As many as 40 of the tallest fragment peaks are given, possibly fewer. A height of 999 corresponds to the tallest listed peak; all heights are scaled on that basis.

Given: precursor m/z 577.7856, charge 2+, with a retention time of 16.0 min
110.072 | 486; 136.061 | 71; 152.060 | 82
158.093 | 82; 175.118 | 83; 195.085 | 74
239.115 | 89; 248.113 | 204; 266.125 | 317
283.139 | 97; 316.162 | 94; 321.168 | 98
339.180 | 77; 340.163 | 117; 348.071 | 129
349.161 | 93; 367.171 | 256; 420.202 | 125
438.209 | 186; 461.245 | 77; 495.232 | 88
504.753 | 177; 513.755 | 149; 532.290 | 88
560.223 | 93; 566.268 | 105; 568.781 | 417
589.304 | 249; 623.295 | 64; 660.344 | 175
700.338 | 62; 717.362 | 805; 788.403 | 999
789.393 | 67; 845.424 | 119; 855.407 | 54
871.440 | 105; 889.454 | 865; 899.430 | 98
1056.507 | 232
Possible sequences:
#1 AGHTAGAGAGAGTR - confident
Formula: C45H75N19O17
Monoisotopic mass: 1153.5588 Da
Matched intensity: 83%
Backbone bonds with an ion: 9 of 13
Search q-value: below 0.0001
Precursor neutral mass: 1153.557 Da
What each peak is:
ion	m/z
imm. H	110.072
y1-NH3	158.093
y1	175.118
int(HT)	239.115
b3-H2O	248.113
b3	266.125
y3-NH3	316.162
a4	339.180
b4-H2O	349.161
b4	367.171
b5-H2O	420.202
b5	438.209
y5	461.245
b6	495.232
y12-H2O 2+	504.753
y12 2+	513.755
y6	532.290
b7	566.268
precursor-H2O 2+	568.781
y7	589.304
b8	623.295
y8	660.344
y9-NH3	700.338
y9	717.362
y10	788.403
y11-H2O	871.440
y11	889.454

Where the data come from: The sample: organism: Hordeum vulgare; strain: Golden Promise; material: embryo; extract: phosphopeptide enrichment (HAMMOC, titania). Enzyme: trypsin. Note that the instrument was TripleTOF 5600.